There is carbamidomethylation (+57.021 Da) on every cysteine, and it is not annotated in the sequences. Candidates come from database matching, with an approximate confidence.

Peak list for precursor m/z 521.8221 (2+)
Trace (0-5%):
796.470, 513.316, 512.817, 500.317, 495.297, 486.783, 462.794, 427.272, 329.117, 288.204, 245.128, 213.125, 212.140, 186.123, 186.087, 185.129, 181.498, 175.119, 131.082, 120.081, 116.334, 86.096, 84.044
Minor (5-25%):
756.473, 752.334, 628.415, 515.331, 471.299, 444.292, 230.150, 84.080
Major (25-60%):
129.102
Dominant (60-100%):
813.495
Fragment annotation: 175.119: y1, 288.204: y2, 444.292: y4, 515.331: y5, 628.415: y6, 756.473: y7, 813.495: y8, 471.299: y9++, 230.150: b2, 796.470: y8-NH3, 212.140: b2-H2O, 213.125: b2-NH3, 512.817: p-H2O++, 185.129: int(LA), 186.087: int(GQ), 186.123: int(KG), 84.044: immonium Q-NH3, 84.080: immonium K-NH3, 86.096: immonium L/I, 513.316: p-H2O++ 13C
Candidates:
  TKGQLAGVLR [99%]
Mods: none
Molecular formula: C45H83N15O13
Calculated mass: 1041.6295 Da
Bonds covered: 8 of 9
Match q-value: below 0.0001
Protein match: Transmembrane protein (TGME49_258870, S8F787)
Order not shown by the fragments: G7-V8

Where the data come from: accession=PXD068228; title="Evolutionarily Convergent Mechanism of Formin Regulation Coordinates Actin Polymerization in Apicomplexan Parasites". organism=Toxoplasma gondii ME49. Sample conditions: strain: ME49; extract: in-gel tryptic digest. Digestion: trypsin. Acquired on Orbitrap Eclipse.